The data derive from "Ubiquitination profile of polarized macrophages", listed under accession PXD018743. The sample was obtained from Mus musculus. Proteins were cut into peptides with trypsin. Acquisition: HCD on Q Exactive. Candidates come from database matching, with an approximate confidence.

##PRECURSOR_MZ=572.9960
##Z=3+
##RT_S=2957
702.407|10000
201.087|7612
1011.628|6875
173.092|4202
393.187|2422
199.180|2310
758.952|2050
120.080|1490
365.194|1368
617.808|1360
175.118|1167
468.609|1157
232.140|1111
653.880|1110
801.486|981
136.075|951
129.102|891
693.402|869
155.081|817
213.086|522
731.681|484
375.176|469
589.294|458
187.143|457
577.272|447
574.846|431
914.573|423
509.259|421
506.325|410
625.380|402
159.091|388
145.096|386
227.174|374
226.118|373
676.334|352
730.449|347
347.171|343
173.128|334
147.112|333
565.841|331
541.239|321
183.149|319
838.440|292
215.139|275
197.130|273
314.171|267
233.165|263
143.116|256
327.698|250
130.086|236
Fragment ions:
155.081,int(PG)
173.092,a(2)
175.118,y(1)
199.180,int(LL-CO)
201.087,b(2)
227.174,int(LL)
314.171,b(3)
393.187,int(PGTH)
468.609,y(12)^3
506.325,y(8)^2
565.841,y(9)-H2O^2
574.846,y(9)^2
653.880,y(11)^2
693.402,y(12)-H2O^2
702.407,y(12)^2
730.449,y(5)
758.952,y(13)^2
801.486,y(6)
914.573,y(7)
1011.628,y(8)
Ranking: {"AELPGTHPLASK[+114.0429]LLR": "very high"}
Calculated mass: 1715.9683 Da
Error: -1.2 ppm
Taxon: Mus musculus
Neutral mass: 1715.966 Da
Residues whose order the peaks leave open: A1-E2, G5-T6, S11-L14